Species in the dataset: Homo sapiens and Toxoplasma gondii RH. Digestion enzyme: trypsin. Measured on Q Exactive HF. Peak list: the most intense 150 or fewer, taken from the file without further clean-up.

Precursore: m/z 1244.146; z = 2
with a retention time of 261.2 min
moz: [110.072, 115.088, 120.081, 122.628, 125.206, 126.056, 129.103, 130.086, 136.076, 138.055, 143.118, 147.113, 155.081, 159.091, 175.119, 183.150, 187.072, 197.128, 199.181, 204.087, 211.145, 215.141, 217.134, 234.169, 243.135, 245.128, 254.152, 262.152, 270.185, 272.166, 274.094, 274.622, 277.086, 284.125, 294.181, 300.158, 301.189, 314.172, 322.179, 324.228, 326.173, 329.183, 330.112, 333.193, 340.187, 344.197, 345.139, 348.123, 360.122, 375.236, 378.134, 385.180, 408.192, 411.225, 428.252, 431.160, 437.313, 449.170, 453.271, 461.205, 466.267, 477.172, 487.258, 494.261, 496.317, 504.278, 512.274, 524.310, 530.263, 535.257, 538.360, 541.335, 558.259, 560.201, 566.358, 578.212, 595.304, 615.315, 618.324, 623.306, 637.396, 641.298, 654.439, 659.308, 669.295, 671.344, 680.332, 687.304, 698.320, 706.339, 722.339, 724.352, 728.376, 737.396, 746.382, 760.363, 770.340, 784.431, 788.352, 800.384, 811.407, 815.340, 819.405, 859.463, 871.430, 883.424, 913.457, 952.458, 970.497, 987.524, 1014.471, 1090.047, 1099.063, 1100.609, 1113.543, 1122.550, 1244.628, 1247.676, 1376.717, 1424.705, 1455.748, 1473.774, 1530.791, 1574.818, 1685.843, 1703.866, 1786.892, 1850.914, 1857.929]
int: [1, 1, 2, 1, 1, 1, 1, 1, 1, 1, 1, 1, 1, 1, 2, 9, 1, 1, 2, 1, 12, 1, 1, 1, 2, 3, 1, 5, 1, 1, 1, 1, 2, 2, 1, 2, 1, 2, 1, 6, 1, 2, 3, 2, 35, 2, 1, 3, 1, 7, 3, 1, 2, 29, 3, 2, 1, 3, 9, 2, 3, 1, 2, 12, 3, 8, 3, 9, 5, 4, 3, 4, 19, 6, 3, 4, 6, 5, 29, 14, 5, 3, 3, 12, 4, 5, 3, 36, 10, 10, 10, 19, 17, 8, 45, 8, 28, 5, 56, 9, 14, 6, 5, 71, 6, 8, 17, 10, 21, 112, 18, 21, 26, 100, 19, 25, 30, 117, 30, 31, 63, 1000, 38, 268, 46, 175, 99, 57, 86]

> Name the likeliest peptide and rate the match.
1) LLPLEAM[Oxidation]ETPEFLQLQNEISR (99%)

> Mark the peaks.
F immonium = 120.08, y1 = 175.12, internal LP-CO = 183.15, a2 = 199.18, internal LP = 211.15, internal LE-CO = 215.14, internal LE = 243.14, y2-NH3 = 245.13, y2 = 262.15, internal M[Oxidation]E = 277.09, internal LEA = 314.17, internal PLE-H2O = 322.18, b3 = 324.23, internal EAM[Oxidation]-H2O = 330.11, internal PLE = 340.19, internal EAM[Oxidation] = 348.12, internal M[Oxidation]ET-H2O = 360.12, y3 = 375.24, internal M[Oxidation]ET = 378.13, internal PLEA = 411.23, b4 = 437.31, internal AM[Oxidation]ET = 449.17, internal LPLE = 453.27, internal LEAM[Oxidation] = 461.21, y4-NH3 = 487.26, y4 = 504.28, a5 = 538.36, internal PLEAM[Oxidation] = 558.26, b5 = 566.36, internal PEFLQ = 615.32, y5 = 618.32, b6 = 637.40, internal PLEAM[Oxidation]E = 687.30, y6-H2O = 728.38, y12²⁺ = 737.40, y6 = 746.38, b7 = 784.43, y7 = 859.46, y16-H2O²⁺ = 952.46, y8-NH3 = 970.50, y8 = 987.52, y9 = 1100.61, y19-NH3²⁺ = 1122.55, y10 = 1247.68, y11 = 1376.72, y12-H2O = 1455.75, y12 = 1473.77, y13 = 1574.82, y14-H2O = 1685.84, y14 = 1703.87, y15-CH4SO = 1786.89, y15 = 1850.91, y16-CH4SO = 1857.93

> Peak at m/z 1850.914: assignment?
For m/z 1850.914, the assignment is y15: the last 15 residues (METPEFLQLQNEISR), charge 1+.